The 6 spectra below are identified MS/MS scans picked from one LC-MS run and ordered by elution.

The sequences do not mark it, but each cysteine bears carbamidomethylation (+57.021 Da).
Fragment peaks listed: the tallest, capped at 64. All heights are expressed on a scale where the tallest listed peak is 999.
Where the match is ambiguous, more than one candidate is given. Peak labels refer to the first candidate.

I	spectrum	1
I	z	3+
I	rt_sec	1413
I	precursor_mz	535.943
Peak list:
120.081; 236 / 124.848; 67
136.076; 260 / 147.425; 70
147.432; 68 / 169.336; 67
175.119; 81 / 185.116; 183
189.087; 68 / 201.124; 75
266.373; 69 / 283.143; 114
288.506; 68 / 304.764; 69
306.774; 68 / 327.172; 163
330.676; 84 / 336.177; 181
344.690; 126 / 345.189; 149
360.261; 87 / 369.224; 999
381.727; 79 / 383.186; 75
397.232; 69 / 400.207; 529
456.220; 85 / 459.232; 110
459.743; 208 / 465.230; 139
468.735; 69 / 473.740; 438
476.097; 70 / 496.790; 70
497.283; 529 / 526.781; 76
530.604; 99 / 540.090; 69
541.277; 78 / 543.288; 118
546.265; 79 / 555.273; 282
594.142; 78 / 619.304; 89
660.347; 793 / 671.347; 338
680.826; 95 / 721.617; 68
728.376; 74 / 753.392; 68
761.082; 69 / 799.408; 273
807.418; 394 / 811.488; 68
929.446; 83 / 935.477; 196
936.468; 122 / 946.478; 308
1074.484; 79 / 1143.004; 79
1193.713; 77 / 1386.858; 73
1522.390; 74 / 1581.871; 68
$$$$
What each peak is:
* 175.119 = y1 +R
* 369.224 = y3 +PP
* 185.116 = y3²⁺
* 497.283 = y4 +Q
* 660.347 = y5 +Y
* 330.676 = y5²⁺
* 807.418 = y6 +F
* 935.477 = y7 +Q
* 189.087 = b2 +ST
* 345.189 = b3 +R
* 543.288 = b5 +PT
* 671.347 = b6 +Q
* 336.177 = b6²⁺
* 799.408 = b7 +Q
* 400.207 = b7²⁺
* 946.478 = b8 +F
* 473.740 = b8²⁺
* 555.273 = b9²⁺ +Y
* 619.304 = b10²⁺ +Q
* 929.446 = b8-NH3
* 465.230 = b8-NH3²⁺
* 546.265 = b9-H2O²⁺
* 120.081 = F immonium
* 136.076 = Y immonium
Possible identities:
1. STRPTQQFYQPPR, probability 99%

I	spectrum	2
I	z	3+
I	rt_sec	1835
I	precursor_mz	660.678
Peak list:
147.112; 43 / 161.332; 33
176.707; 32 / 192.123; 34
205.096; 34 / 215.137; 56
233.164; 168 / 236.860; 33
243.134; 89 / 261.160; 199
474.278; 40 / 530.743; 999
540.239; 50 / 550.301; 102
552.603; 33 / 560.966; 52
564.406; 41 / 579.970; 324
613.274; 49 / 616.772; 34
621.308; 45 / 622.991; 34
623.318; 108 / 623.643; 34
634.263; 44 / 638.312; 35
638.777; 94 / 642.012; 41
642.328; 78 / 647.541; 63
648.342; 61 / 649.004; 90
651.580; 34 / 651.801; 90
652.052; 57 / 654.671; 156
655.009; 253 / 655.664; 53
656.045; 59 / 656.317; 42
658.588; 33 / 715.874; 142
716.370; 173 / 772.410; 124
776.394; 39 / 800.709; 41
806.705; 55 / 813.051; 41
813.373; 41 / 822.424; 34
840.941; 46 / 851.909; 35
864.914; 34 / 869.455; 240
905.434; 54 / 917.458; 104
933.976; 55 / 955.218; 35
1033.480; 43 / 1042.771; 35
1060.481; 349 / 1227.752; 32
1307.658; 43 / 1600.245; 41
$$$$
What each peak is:
* 147.112 = y1 +K
* 776.394 = y6
* 905.434 = y7 +E
* 1033.480 = y8 +Q
* 715.874 = y12²⁺
* 772.410 = y13²⁺ +I
* 840.941 = y14²⁺ +H
* 560.966 = y14³⁺
* 869.455 = y15²⁺ +G
* 579.970 = y15³⁺
* 933.976 = y16²⁺ +E
* 243.134 = b2 +IE
* 550.301 = b5 +GHI
* 474.278 = b9²⁺
* 917.458 = b16²⁺
* 215.137 = a2
* 654.671 = parent-H2O³⁺
* 655.009 = parent-NH3³⁺
* 716.370 = y12²⁺ iso1
Possible identities:
1. IEGHIGVQLQEHSYLEK, probability 99%

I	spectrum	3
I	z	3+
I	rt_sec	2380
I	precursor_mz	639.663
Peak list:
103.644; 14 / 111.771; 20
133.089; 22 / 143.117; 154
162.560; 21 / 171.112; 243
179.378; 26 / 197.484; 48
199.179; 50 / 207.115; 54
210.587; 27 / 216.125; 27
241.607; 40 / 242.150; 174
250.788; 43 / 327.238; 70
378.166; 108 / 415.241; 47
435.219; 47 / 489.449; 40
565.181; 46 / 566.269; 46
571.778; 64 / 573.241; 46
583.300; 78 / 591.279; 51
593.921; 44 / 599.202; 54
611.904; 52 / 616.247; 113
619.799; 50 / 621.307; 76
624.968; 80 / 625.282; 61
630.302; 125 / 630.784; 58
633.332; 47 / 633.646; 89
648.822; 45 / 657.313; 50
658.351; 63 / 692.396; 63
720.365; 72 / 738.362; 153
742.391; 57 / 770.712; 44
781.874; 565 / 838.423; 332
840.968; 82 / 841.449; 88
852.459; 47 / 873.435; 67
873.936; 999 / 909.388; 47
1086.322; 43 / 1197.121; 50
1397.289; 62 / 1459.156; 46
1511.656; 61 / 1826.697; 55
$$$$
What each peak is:
* 658.351 = y11²⁺
* 738.362 = y12²⁺ +C
* 781.874 = y13²⁺ +S
* 838.423 = y14²⁺ +I
* 873.936 = y15²⁺ +A
* 171.112 = b2 +AV
* 242.150 = b3 +A
* 648.822 = b12-H2O²⁺
* 143.117 = a2
* 633.646 = parent-H2O³⁺
Possible identities:
1. AVAISCPLHYTTIMSPR, probability 90%

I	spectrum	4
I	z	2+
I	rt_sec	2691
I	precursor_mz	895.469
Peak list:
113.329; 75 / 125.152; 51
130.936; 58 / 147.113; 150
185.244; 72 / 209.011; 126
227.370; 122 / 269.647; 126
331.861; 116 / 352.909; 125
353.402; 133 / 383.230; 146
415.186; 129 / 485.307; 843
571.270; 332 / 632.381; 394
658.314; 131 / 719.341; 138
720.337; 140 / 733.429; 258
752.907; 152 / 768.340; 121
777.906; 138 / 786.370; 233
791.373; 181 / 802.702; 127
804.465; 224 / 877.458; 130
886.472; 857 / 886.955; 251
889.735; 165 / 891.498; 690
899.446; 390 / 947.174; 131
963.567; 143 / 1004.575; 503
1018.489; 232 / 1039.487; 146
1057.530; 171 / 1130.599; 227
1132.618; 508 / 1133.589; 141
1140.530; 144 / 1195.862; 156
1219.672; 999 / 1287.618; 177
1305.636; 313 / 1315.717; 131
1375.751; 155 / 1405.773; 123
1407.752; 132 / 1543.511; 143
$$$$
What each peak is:
* 147.113 = y1 +K
* 485.307 = y4 +PQL
* 632.381 = y5 +F
* 733.429 = y6 +T
* 804.465 = y7 +A
* 891.498 = y8 +S
* 1004.575 = y9 +L
* 1132.618 = y10 +Q
* 1219.672 = y11 +S
* 1375.751 = y13 +GV
* 752.907 = y14²⁺ +E
* 415.186 = b4
* 571.270 = b6 +GV
* 658.314 = b7 +S
* 786.370 = b8 +Q
* 899.446 = b9 +L
* 1057.530 = b11 +SA
* 1305.636 = b13 +TF
* 768.340 = b8-H2O
* 1039.487 = b11-H2O
* 1287.618 = b13-H2O
* 886.472 = parent-H2O²⁺
* 886.955 = parent-NH3²⁺
Possible identities:
1. IGDEGVSQLSATFPQLK, probability 99%

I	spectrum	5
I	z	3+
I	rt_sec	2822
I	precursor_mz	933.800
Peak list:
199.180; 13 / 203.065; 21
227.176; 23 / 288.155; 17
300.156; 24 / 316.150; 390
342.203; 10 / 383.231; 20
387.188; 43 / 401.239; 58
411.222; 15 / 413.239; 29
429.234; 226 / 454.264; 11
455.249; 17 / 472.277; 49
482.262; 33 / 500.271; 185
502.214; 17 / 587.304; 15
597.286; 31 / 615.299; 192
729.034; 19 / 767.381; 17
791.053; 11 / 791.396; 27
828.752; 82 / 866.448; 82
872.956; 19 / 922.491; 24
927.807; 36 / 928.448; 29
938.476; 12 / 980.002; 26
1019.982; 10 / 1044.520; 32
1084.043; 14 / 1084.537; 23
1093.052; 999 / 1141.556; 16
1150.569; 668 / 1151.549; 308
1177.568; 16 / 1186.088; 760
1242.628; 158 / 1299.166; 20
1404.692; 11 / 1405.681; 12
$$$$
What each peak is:
* 938.476 = y7
* 1404.692 = y11
* 872.956 = y14²⁺ +NIL
* 922.491 = y15²⁺ +V
* 980.002 = y16²⁺ +D
* 1044.520 = y17²⁺ +E
* 1093.052 = y18²⁺ +P
* 1150.569 = y19²⁺ +D
* 1186.088 = y20²⁺ +A
* 1242.628 = y21²⁺ +L
* 828.752 = y21³⁺
* 1299.166 = y22²⁺ +L
* 866.448 = y22³⁺
* 203.065 = b2 +SD
* 316.150 = b3 +L
* 429.234 = b4 +L
* 500.271 = b5 +A
* 615.299 = b6 +D
* 1084.043 = y18-H2O²⁺
* 1084.537 = y18-NH3²⁺
* 1141.556 = y19-H2O²⁺
* 1177.568 = y20-NH3²⁺
* 411.222 = b4-H2O
* 482.262 = b5-H2O
* 597.286 = b6-H2O
* 288.155 = a3
* 401.239 = a4
* 472.277 = a5
* 587.304 = a6
* 199.180 = internal LL-CO
* 227.176 = internal LL
* 300.156 = internal LAD
* 342.203 = internal DLL
* 413.239 = internal DLLA
Possible identities:
1. SDLLADPEDVNILHSEITNHIYYK, probability 90%

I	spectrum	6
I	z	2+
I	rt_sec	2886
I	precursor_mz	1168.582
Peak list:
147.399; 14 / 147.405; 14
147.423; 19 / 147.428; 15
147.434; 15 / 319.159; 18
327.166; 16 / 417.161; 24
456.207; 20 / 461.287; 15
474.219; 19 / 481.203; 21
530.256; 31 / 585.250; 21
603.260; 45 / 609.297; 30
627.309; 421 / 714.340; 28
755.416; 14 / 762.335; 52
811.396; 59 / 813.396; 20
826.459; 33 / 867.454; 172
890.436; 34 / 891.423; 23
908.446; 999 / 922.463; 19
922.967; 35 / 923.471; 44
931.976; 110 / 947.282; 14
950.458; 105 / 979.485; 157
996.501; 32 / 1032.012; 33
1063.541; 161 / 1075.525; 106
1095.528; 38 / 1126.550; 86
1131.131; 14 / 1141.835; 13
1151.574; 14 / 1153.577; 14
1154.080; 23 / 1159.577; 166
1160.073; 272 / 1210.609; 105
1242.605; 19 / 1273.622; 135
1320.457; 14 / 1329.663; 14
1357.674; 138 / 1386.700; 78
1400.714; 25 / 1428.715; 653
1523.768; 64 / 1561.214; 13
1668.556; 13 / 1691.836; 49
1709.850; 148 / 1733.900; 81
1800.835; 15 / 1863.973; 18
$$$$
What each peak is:
* 319.159 = y3 +GDK
* 530.256 = y5 +PN
* 627.309 = y6 +P
* 714.340 = y7 +S
* 811.396 = y8 +P
* 908.446 = y9 +P
* 979.485 = y10 +A
* 1126.550 = y11 +F
* 1273.622 = y12 +F
* 1386.700 = y13 +L
* 1523.768 = y14 +H
* 1733.900 = y16 +PL
* 867.454 = y16²⁺
* 931.976 = y17²⁺ +E
* 996.501 = y18²⁺ +E
* 1032.012 = y19²⁺ +A
* 1075.525 = y20²⁺ +S
* 474.219 = b5
* 603.260 = b6 +E
* 813.396 = b8 +PL
* 950.458 = b9 +H
* 1063.541 = b10 +L
* 1210.609 = b11 +F
* 1357.674 = b12 +F
* 1428.715 = b13 +A
* 1709.850 = b16 +PPS
* 1095.528 = b21²⁺
* 609.297 = y6-H2O
* 890.436 = y9-H2O
* 891.423 = y9-NH3
* 922.967 = y17-H2O²⁺
* 923.471 = y17-NH3²⁺
* 327.166 = b4-H2O
* 456.207 = b5-H2O
* 585.250 = b6-H2O
* 1691.836 = b16-H2O
* 922.463 = a9
* 1400.714 = a13
* 1159.577 = parent-H2O²⁺
* 1160.073 = parent-NH3²⁺
* 417.161 = internal SAEE
* 461.287 = internal PLHL
* 481.203 = internal PPNGD
Possible identities:
1. SVSAEEPLHLFFAPPSPPNGDK, probability 99%

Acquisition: The sample: run type: standard. Fragmentation by HCD. No biological sample was used; the peptides were synthesised.